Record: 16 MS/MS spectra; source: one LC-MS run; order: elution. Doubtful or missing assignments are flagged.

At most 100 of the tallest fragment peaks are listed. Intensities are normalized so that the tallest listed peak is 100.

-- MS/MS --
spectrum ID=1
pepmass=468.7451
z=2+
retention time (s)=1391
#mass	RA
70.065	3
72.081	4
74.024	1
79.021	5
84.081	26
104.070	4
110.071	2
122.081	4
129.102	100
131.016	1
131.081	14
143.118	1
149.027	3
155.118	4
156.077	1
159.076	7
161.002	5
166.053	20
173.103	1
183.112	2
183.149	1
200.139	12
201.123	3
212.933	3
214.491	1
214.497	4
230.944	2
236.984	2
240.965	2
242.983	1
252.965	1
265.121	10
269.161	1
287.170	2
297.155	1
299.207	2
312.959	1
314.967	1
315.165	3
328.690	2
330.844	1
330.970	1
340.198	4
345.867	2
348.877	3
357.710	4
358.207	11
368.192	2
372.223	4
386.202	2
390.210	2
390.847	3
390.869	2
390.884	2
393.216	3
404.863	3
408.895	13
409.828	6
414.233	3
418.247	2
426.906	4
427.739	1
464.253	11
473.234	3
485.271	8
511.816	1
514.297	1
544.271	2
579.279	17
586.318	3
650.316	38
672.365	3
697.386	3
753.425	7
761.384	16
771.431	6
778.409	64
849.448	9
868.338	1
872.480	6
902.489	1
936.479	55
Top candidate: SAKADAKVM[Oxidation]
Confidence in the match: 0.99
Fragment assignments:
- 166.053: y(1)
- 265.121: y(2)
- 393.216: y(3)
- 464.253: y(4)
- 579.279: y(5)
- 650.316: y(6)
- 778.409: y(7)
- 849.448: y(8)
- 159.076: b(2)
- 287.170: b(3)
- 358.207: b(4)
- 473.234: b(5)
- 544.271: b(6)
- 672.365: b(7)
- 771.431: b(8)
- 201.123: y(2)-CH4SO
- 586.318: y(6)-CH4SO
- 761.384: y(7)-NH3
- 269.161: b(3)-H2O
- 340.198: b(4)-H2O
- 753.425: b(8)-H2O
- 131.081: a(2)
- 936.479: p
- 200.139: internal-AK
- 299.207: internal-AKV
- 315.165: internal-KAD
- 386.202: internal-AKAD
- 414.233: internal-DAKV
- 72.081: V immonium
- 84.081: K-NH3 immonium

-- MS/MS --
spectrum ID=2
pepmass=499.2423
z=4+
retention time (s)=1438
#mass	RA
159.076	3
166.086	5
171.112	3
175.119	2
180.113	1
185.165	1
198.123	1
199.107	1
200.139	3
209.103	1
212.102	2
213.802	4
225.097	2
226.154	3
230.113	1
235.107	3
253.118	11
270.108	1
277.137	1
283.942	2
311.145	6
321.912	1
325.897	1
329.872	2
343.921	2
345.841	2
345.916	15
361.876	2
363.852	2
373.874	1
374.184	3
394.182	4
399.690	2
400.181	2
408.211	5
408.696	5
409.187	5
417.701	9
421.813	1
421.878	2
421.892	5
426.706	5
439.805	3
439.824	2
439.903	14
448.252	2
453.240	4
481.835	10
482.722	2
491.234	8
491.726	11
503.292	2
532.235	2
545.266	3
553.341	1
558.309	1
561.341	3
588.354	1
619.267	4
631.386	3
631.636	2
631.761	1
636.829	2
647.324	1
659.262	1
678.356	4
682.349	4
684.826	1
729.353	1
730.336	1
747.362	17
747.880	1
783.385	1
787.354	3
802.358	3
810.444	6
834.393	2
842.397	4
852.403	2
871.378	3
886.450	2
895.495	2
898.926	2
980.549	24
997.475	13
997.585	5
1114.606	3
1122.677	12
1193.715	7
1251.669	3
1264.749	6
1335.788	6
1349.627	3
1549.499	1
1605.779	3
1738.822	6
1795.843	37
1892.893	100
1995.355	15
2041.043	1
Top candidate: TPGDENEHAHFQKAKER
Confidence in the match: 0.99
Fragment assignments:
- 175.119: y(1)
- 503.292: y(4)
- 631.386: y(5)
- 1114.606: y(9)
- 1251.669: y(10)
- 747.880: y(12)^2
- 1738.822: y(14)
- 1795.843: y(15)
- 1892.893: y(16)
- 631.636: y(16)^3
- 199.107: b(2)
- 682.349: y(11)-NH3^2
- 1605.779: y(13)-H2O
- 171.112: a(2)
- 997.475: p^2
- 270.108: internal-PGD

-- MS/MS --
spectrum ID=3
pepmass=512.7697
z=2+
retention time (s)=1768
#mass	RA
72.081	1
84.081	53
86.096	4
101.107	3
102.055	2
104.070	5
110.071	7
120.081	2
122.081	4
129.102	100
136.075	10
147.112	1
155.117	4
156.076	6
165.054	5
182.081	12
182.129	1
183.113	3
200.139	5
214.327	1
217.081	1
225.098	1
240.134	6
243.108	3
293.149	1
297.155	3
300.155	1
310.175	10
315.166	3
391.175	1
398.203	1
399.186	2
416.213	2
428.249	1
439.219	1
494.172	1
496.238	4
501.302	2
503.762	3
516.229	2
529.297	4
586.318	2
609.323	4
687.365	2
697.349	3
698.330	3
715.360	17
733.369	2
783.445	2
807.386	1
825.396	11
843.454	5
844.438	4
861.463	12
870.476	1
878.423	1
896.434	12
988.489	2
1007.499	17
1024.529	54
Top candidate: KASEIGEKY
Confidence in the match: 0.99
Fragment assignments:
- 182.081: y(1)
- 310.175: y(2)
- 439.219: y(3)
- 496.238: y(4)
- 609.323: y(5)
- 825.396: y(7)
- 896.434: y(8)
- 200.139: b(2)
- 416.213: b(4)
- 529.297: b(5)
- 586.318: b(6)
- 715.360: b(7)
- 843.454: b(8)
- 293.149: y(2)-NH3
- 807.386: y(7)-H2O
- 878.423: y(8)-H2O
- 182.129: b(2)-H2O
- 183.113: b(2)-NH3
- 398.203: b(4)-H2O
- 399.186: b(4)-NH3
- 697.349: b(7)-H2O
- 698.330: b(7)-NH3
- 101.107: a(1)
- 501.302: a(5)
- 687.365: a(7)
- 503.762: p-H2O^2
- 1024.529: p
- 297.155: internal-GEK-H2O
- 300.155: internal-EIG
- 315.166: internal-GEK
- 428.249: internal-IGEK
- 84.081: K-NH3 immonium
- 86.096: L/I immonium
- 102.055: E immonium
- 136.075: Y immonium

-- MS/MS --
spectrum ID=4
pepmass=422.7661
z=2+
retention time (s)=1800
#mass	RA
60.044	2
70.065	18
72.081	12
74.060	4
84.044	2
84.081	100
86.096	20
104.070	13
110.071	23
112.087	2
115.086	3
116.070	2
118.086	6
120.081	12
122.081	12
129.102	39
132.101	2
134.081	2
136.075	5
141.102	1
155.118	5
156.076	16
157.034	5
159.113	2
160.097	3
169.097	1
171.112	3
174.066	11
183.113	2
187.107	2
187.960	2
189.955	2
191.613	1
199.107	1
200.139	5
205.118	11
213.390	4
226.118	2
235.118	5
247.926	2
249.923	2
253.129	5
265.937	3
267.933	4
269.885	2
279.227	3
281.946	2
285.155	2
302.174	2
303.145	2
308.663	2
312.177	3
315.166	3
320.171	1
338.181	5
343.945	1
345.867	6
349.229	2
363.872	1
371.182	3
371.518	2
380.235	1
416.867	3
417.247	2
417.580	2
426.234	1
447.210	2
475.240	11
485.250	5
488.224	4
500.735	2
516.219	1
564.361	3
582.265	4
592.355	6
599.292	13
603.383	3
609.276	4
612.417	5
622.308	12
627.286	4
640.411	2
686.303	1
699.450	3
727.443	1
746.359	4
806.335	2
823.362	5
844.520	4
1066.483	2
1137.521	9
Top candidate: KAKGAALSV
Confidence in the match: 0.80
Fragment assignments:
- 118.086: y(1)
- 205.118: y(2)
- 200.139: b(2)
- 640.411: b(7)
- 727.443: b(8)
- 187.107: y(2)-H2O
- 183.113: b(2)-NH3
- 612.417: a(7)
- 699.450: a(8)
- 844.520: p
- 60.044: S immonium
- 72.081: V immonium
- 84.081: K-NH3 immonium
- 86.096: L/I immonium

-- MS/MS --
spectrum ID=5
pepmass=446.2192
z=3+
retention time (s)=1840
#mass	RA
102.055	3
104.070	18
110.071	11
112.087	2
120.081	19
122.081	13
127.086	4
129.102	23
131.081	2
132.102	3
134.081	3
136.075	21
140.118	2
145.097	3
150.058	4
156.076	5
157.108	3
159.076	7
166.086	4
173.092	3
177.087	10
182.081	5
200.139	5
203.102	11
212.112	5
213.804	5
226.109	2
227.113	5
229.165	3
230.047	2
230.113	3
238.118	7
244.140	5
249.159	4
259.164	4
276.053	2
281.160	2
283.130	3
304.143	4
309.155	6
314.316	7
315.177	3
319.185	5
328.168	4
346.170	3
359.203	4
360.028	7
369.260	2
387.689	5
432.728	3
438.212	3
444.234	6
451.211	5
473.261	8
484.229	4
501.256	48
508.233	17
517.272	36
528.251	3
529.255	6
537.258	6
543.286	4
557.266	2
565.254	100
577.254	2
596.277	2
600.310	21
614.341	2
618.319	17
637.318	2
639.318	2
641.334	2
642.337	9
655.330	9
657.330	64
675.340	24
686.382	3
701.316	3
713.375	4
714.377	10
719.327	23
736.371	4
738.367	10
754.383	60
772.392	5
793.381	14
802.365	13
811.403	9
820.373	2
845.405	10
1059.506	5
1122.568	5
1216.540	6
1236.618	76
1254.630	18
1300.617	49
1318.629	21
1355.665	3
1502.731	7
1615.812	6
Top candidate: RM[Oxidation]FGGPGTASRPS
Confidence in the match: 0.99
Fragment assignments:
- 203.102: y(2)
- 359.203: y(3)
- 517.272: y(5)
- 618.319: y(6)
- 675.340: y(7)
- 772.392: y(8)
- 304.143: b(2)
- 451.211: b(3)
- 226.109: b(3)^2
- 508.233: b(4)
- 565.254: b(5)
- 283.130: b(5)^2
- 719.327: b(7)
- 820.373: b(8)
- 600.310: y(6)-H2O
- 657.330: y(7)-H2O
- 754.383: y(8)-H2O
- 811.403: y(9)-H2O
- 444.234: b(4)-CH4SO
- 501.256: b(5)-CH4SO
- 655.330: b(7)-CH4SO
- 701.316: b(7)-H2O
- 802.365: b(8)-H2O
- 537.258: a(5)
- 131.081: internal-GT-CO
- 145.097: internal-TA-CO
- 159.076: internal-GT
- 173.092: internal-TA
- 230.113: internal-GTA
- 244.140: internal-SR
- 315.177: internal-ASR
- 112.087: R-NH3 immonium
- 120.081: F immonium

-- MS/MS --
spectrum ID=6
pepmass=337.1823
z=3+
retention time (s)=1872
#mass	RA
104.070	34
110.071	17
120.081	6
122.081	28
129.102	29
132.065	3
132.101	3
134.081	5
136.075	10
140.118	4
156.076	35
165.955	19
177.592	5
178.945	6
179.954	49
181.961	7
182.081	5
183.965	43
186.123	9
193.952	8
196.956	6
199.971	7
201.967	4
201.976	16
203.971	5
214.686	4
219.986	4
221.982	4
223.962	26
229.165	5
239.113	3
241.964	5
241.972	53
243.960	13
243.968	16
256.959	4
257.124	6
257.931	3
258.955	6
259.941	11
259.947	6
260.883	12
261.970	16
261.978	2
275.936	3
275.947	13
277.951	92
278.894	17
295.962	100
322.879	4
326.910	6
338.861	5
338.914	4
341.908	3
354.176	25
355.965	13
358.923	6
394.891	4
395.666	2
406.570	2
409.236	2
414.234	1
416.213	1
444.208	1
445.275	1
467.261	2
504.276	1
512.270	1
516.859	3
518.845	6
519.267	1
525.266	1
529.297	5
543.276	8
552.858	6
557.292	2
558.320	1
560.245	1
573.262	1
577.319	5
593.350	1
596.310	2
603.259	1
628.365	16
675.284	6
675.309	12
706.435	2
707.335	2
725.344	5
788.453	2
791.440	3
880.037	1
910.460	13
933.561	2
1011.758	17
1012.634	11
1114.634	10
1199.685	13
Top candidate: VGKEEIPTH
Confidence in the match: 0.90
Fragment assignments:
- 156.076: y(1)
- 257.124: y(2)
- 354.176: y(3)
- 177.592: y(3)^2
- 467.261: y(4)
- 725.344: y(6)
- 910.460: y(8)
- 414.234: b(4)
- 543.276: b(5)
- 239.113: y(2)-H2O
- 707.335: y(6)-H2O
- 525.266: b(5)-H2O
- 129.102: a(2)
- 110.071: H immonium

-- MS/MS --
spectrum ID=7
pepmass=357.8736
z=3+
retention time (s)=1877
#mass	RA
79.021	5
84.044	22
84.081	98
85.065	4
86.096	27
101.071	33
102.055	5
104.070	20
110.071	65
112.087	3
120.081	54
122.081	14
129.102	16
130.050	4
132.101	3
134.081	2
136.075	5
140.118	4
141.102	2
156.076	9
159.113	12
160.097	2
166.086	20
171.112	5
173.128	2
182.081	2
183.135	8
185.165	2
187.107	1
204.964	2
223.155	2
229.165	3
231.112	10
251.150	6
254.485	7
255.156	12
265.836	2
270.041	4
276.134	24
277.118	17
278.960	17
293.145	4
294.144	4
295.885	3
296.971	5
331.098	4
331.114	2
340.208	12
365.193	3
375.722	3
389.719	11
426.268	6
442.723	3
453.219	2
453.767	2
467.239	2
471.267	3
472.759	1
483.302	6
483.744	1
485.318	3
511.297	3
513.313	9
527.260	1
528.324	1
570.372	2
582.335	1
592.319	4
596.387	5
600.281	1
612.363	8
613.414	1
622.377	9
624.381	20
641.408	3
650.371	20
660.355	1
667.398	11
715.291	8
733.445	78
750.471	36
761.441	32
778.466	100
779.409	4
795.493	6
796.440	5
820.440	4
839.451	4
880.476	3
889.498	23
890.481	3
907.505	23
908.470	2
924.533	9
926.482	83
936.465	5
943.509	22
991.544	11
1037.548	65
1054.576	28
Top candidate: KSRGVLHQF
Confidence in the match: 0.99
Fragment assignments:
- 166.086: y(1)
- 294.144: y(2)
- 943.509: y(8)
- 528.324: b(5)
- 641.408: b(6)
- 778.466: b(7)
- 453.767: b(8)^2
- 276.134: y(2)-H2O
- 277.118: y(2)-NH3
- 527.260: y(4)-NH3
- 839.451: y(7)-NH3
- 926.482: y(8)-NH3
- 511.297: b(5)-NH3
- 624.381: b(6)-NH3
- 761.441: b(7)-NH3
- 889.498: b(8)-NH3
- 613.414: a(6)
- 750.471: a(7)
- 84.044: Q-NH3 immonium
- 84.081: K-NH3 immonium
- 86.096: L/I immonium
- 101.071: Q immonium
- 110.071: H immonium
- 112.087: R-NH3 immonium
- 120.081: F immonium

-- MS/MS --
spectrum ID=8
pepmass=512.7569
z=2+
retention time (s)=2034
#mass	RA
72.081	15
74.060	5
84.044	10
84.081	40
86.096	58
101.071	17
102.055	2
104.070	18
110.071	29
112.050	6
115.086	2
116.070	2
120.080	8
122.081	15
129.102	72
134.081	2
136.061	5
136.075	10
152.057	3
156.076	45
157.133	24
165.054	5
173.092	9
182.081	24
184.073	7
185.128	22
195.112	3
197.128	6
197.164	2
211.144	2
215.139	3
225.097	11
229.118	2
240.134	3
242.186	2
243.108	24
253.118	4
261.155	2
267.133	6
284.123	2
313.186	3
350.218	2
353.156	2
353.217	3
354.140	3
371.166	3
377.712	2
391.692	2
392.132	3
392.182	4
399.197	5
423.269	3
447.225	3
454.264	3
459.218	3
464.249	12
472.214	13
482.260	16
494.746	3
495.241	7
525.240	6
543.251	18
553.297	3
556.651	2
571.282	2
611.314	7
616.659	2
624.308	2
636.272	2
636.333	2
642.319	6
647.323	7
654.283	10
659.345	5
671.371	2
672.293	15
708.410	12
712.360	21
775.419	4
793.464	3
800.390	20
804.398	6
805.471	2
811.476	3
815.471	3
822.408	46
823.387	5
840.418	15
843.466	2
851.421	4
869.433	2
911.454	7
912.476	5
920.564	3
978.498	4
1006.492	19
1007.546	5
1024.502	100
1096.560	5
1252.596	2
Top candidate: [Gln->pyro-Glu]-QLKEATQSH
Confidence in the match: 0.99
Fragment assignments:
- 156.076: y(1)
- 243.108: y(2)
- 371.166: y(3)
- 472.214: y(4)
- 543.251: y(5)
- 672.293: y(6)
- 800.390: y(7)
- 353.217: b(3)
- 482.260: b(4)
- 553.297: b(5)
- 869.433: b(8)
- 225.097: y(2)-H2O
- 353.156: y(3)-H2O
- 354.140: y(3)-NH3
- 525.240: y(5)-H2O
- 654.283: y(6)-H2O
- 391.692: y(7)-H2O^2
- 392.182: y(7)-NH3^2
- 464.249: b(4)-H2O
- 636.333: b(6)-H2O
- 851.421: b(8)-H2O
- 84.044: a(1)
- 197.128: a(2)
- 454.264: a(4)
- 1024.502: p
- 74.060: T immonium
- 84.081: K-NH3 immonium
- 86.096: L/I immonium
- 101.071: Q immonium
- 102.055: E immonium
- 110.071: H immonium

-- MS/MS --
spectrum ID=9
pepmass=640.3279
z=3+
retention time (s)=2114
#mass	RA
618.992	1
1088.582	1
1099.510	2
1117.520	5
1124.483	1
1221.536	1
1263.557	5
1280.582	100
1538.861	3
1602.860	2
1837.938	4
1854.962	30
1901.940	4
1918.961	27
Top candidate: SNDM[Oxidation]YHSRALQVVRAR
Confidence in the match: 0.60
Fragment assignments:
- 1602.860: y(13)
- 1538.861: y(13)-CH4SO
- 618.992: p-CH4SO^3
- 1918.961: p

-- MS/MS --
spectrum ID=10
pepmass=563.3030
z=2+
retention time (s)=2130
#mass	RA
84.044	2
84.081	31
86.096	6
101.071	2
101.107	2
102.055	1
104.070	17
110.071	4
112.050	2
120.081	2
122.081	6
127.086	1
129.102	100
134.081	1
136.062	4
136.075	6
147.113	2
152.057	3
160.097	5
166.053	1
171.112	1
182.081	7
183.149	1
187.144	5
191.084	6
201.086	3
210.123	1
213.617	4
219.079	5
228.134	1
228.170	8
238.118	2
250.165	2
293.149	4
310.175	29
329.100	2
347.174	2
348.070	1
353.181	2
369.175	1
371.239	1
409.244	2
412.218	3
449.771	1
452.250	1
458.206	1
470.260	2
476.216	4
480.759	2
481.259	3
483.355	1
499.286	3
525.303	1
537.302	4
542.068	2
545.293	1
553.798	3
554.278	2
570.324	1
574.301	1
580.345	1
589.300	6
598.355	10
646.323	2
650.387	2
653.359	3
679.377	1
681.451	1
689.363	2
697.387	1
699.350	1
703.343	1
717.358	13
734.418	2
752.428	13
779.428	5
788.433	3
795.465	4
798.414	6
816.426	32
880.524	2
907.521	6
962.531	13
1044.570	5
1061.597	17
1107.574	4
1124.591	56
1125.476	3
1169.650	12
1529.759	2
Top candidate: M[Oxidation]AKEIGAVKY
Confidence in the match: 0.99
Fragment assignments:
- 182.081: y(1)
- 310.175: y(2)
- 409.244: y(3)
- 537.302: y(5)
- 650.387: y(6)
- 779.428: y(7)
- 907.521: y(8)
- 219.079: b(2)
- 347.174: b(3)
- 476.216: b(4)
- 589.300: b(5)
- 646.323: b(6)
- 717.358: b(7)
- 816.426: b(8)
- 293.149: y(2)-NH3
- 412.218: b(4)-CH4SO
- 458.206: b(4)-H2O
- 525.303: b(5)-CH4SO
- 653.359: b(7)-CH4SO
- 699.350: b(7)-H2O
- 752.428: b(8)-CH4SO
- 798.414: b(8)-H2O
- 880.524: b(9)-CH4SO
- 191.084: a(2)
- 689.363: a(7)
- 788.433: a(8)
- 228.134: internal-GAV
- 84.044: E-H2O immonium
- 84.081: K-NH3 immonium
- 86.096: L/I immonium
- 101.107: K immonium
- 102.055: E immonium
- 136.075: Y immonium

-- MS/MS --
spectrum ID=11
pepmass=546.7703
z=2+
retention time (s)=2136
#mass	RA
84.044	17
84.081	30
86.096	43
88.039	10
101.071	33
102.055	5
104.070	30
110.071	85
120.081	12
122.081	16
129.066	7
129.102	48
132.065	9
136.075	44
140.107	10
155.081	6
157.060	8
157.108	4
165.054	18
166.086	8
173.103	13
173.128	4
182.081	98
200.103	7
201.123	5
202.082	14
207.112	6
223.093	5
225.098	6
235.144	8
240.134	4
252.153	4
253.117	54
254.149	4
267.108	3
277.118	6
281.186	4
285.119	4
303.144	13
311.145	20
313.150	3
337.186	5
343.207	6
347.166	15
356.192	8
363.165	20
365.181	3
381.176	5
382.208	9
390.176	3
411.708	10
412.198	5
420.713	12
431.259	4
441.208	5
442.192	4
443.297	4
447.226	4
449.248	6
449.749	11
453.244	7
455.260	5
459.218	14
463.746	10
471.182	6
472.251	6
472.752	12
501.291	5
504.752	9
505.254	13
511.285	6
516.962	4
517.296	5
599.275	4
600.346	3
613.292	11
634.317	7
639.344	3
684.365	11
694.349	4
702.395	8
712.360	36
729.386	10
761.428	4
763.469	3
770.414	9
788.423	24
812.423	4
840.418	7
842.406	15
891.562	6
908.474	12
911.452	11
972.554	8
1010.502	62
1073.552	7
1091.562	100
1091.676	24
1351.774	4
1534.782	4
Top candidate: NSKEPGVQAY
Confidence in the match: 0.99
Fragment assignments:
- 182.081: y(1)
- 253.117: y(2)
- 381.176: y(3)
- 634.317: y(6)
- 202.082: b(2)
- 459.218: b(4)
- 613.292: b(6)
- 712.360: b(7)
- 840.418: b(8)
- 420.713: b(8)^2
- 911.452: b(9)
- 363.165: y(3)-H2O
- 313.150: b(3)-NH3
- 441.208: b(4)-H2O
- 442.192: b(4)-NH3
- 694.349: b(7)-H2O
- 411.708: b(8)-H2O^2
- 412.198: b(8)-NH3^2
- 447.226: b(9)-H2O^2
- 684.365: a(7)
- 812.423: a(8)
- 254.149: internal-PGV
- 356.192: internal-GVQA
- 382.208: internal-PGVQ
- 453.244: internal-PGVQA
- 84.044: E-H2O immonium
- 84.081: K-NH3 immonium
- 101.071: Q immonium
- 102.055: E immonium
- 136.075: Y immonium

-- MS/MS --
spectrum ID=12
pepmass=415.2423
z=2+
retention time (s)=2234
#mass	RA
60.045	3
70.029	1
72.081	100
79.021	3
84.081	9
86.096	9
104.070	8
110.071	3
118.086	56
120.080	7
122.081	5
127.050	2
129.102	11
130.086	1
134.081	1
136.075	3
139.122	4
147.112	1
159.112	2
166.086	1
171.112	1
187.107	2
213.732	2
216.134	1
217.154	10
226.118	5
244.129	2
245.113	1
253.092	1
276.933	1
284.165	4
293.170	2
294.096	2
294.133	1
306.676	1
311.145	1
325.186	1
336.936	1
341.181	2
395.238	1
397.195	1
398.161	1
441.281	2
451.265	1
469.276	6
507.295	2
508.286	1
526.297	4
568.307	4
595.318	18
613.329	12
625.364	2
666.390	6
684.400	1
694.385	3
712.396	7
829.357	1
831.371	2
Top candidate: KSGPVGSVV
Confidence in the match: 0.99
Fragment assignments:
- 118.086: y(1)
- 217.154: y(2)
- 216.134: b(2)
- 469.276: b(5)
- 526.297: b(6)
- 613.329: b(7)
- 712.396: b(8)
- 451.265: b(5)-H2O
- 508.286: b(6)-H2O
- 595.318: b(7)-H2O
- 694.385: b(8)-H2O
- 441.281: a(5)
- 684.400: a(8)
- 159.112: internal-SV-CO
- 187.107: internal-SV
- 226.118: internal-VGS-H2O
- 244.129: internal-VGS
- 341.181: internal-SGPV
- 60.045: S immonium
- 72.081: V immonium
- 84.081: K-NH3 immonium

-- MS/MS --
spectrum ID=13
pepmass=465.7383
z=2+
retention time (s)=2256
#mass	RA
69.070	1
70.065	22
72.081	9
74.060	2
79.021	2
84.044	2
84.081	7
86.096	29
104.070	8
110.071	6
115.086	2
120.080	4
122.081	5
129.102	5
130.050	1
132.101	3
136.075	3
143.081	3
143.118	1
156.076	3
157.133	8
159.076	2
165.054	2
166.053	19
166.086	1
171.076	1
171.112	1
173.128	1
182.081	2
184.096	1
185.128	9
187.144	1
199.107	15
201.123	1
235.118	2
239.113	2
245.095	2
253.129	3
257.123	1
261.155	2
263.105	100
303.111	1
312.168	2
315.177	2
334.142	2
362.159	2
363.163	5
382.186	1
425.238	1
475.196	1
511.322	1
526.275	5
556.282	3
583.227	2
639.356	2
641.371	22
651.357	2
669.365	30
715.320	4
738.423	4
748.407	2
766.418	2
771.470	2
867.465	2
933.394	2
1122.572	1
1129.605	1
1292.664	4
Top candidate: IAASIATHM[Oxidation]
Confidence in the match: 0.95
Fragment assignments:
- 166.053: y(1)
- 303.111: y(2)
- 475.196: y(4)
- 185.128: b(2)
- 239.113: y(2)-CH4SO
- 157.133: a(2)
- 74.060: T immonium
- 86.096: L/I immonium
- 110.071: H immonium

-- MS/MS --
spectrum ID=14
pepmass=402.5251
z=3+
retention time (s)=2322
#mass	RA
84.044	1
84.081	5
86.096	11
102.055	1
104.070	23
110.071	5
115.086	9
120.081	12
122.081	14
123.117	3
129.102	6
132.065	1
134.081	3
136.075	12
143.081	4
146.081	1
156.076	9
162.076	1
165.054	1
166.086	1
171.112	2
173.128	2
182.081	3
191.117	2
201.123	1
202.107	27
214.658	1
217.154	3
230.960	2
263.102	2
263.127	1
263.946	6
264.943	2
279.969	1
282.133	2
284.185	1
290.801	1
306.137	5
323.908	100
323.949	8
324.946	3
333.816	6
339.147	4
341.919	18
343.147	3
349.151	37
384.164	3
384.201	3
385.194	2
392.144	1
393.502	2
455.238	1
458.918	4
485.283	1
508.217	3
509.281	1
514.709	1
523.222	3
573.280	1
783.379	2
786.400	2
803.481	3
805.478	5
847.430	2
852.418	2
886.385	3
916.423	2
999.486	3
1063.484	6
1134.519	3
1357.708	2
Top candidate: AAFDEVKM[Oxidation]AAH
Confidence in the match: 0.90
Fragment assignments:
- 156.076: y(1)
- 573.280: y(5)
- 916.423: y(8)
- 1063.484: y(9)
- 1134.519: y(10)
- 143.081: b(2)
- 509.281: y(5)-CH4SO
- 783.379: y(7)-H2O
- 852.418: y(8)-CH4SO
- 999.486: y(9)-CH4SO
- 115.086: a(2)
- 84.044: E-H2O immonium
- 84.081: K-NH3 immonium
- 102.055: E immonium
- 110.071: H immonium
- 120.081: F immonium

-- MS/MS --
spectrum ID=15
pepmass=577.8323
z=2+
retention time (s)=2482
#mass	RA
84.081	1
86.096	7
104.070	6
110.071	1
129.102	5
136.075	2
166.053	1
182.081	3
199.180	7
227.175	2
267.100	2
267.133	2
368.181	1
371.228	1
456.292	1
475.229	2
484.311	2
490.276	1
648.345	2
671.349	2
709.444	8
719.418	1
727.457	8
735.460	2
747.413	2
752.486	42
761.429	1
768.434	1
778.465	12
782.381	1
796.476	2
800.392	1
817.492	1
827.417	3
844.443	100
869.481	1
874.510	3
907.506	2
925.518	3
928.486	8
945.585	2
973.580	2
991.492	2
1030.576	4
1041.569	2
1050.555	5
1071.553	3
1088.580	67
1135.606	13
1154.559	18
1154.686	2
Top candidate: ILKEPVHGVY
Confidence in the match: 0.90
Fragment assignments:
- 182.081: y(1)
- 475.229: y(4)
- 671.349: y(6)
- 800.392: y(7)
- 928.486: y(8)
- 1041.569: y(9)
- 227.175: b(2)
- 484.311: b(4)
- 817.492: b(7)
- 874.510: b(8)
- 973.580: b(9)
- 782.381: y(7)-H2O
- 199.180: a(2)
- 945.585: a(9)
- 84.081: K-NH3 immonium
- 86.096: L/I immonium
- 110.071: H immonium
- 136.075: Y immonium

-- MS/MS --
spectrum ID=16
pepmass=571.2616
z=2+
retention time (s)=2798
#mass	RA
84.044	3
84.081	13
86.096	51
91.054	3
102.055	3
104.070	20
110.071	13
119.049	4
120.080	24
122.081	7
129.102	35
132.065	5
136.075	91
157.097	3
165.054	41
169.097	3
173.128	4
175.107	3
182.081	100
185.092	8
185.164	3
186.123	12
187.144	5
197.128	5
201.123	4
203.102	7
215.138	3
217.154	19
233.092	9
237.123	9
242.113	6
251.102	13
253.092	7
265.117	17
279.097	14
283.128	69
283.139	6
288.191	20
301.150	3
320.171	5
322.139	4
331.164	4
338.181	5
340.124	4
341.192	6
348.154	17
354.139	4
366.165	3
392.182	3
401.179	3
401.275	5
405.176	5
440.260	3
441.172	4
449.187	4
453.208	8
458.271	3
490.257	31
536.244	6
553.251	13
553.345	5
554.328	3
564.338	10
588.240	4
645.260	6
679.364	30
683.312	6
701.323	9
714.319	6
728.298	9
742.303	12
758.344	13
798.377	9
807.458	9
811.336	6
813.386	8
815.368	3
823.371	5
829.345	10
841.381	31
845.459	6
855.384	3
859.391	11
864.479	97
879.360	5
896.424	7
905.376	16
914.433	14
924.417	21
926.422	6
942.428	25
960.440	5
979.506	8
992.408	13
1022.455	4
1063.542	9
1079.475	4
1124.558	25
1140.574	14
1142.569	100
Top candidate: ISHDTFGTTY
Confidence in the match: 0.99
Fragment assignments:
- 182.081: y(1)
- 283.128: y(2)
- 201.123: b(2)
- 338.181: b(3)
- 453.208: b(4)
- 701.323: b(6)
- 758.344: b(7)
- 859.391: b(8)
- 960.440: b(9)
- 265.117: y(2)-H2O
- 366.165: y(3)-H2O
- 320.171: b(3)-H2O
- 536.244: b(5)-H2O
- 683.312: b(6)-H2O
- 841.381: b(8)-H2O
- 942.428: b(9)-H2O
- 173.128: a(2)
- 340.124: internal-SHD
- 354.139: internal-HDT
- 441.172: internal-SHDT
- 86.096: L/I immonium
- 110.071: H immonium
- 120.080: F immonium
- 136.075: Y immonium

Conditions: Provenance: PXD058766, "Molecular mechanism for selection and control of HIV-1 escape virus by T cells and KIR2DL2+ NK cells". The study's record names Homo sapiens and Human immunodeficiency virus 1. The workflow contained no protease digestion step. MS used: Q Exactive HF.